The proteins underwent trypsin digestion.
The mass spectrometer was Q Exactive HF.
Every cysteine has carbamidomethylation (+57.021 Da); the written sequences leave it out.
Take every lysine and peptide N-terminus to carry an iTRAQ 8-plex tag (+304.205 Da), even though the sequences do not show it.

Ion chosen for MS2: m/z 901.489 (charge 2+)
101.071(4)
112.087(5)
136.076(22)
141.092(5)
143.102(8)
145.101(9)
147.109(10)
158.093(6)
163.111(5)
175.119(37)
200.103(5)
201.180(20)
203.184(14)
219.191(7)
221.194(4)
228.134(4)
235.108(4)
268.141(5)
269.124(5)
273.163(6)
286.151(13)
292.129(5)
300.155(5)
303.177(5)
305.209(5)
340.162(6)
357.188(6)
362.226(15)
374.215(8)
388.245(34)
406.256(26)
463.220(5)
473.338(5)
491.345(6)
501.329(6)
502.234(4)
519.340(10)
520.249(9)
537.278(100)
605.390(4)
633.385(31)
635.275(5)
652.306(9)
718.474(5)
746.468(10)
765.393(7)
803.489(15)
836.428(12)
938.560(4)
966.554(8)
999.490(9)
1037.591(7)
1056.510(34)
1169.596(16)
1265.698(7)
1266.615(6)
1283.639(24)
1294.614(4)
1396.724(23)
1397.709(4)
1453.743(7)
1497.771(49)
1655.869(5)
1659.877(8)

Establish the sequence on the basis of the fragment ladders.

The precursor at m/z 901.489, charge 2+, has a neutral mass of 1800.963 Da.

y-ion series, C-terminus onward, starting at 19.018 (water plus a proton):
y1 175.119: +156.101 = R
y2 303.177: +128.058 = Q
y3 374.215: +71.038 = A
y4 537.278: +163.063 = Y
y5 652.306: +115.028 = D
y6 765.393: +113.087 = L/I
y7 836.428: +71.035 = A
y8 999.490: +163.062 = Y
y9 1056.510: +57.020 = G
y10 1169.596: +113.086 = L/I
y11 1283.639: +114.043 = N
y12 1396.724: +113.085 = L/I
MH+ exceeds the last y ion by 405.25, corresponding to T with the terminal +304.21

Starting from a proton (1.007), the b series reads from the N-terminus:
b1 406.256: +405.249 = T with the terminal +304.21
b2 519.340: +113.084 = L/I
b3 633.385: +114.045 = N
b4 746.468: +113.083 = L/I
b5 803.489: +57.021 = G
b6 966.554: +163.065 = Y
b7 1037.591: +71.037 = A
b9 1265.698: +228.107 = a gap consistent with D + L/I, or E + V, or M + P

Record: peptide TLNLGYALDYAQR, matched; mass 1800.968 Da, calculated. The mass differences alone cannot distinguish L from I.

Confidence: confident, 99%
Fragment ions: y4 at 537.278 | y1 at 175.119 | y9 at 1056.510 | b3 at 633.385 | b1 at 406.256 | y11 at 1283.639 | y12 at 1396.724 | immonium Y at 136.076 | y10 at 1169.596 | b5 at 803.489 | y2-NH3 at 286.151 | y7 at 836.428 | b4 at 746.468 | b2 at 519.340 | y4-NH3 at 520.249 | y8 at 999.490 | y5 at 652.306 | b6 at 966.554 | y3 at 374.215 | b9 at 1265.698 | b7 at 1037.591 | y6 at 765.393 | y3-NH3 at 357.188 | y11-NH3 at 1266.615 | a2 at 491.345 | b2-H2O at 501.329 | y1-NH3 at 158.093 | y2 at 303.177 | a4 at 718.474 | AQ internal at 200.103 | immonium R-NH3 at 112.087 | ALD internal at 300.155 | YALD internal at 463.220 | y5-NH3 at 635.275 | GYA internal at 292.129 | a3 at 605.390 | immonium Q at 101.071 | LN internal at 228.134 | a6 at 938.560 | YA internal at 235.108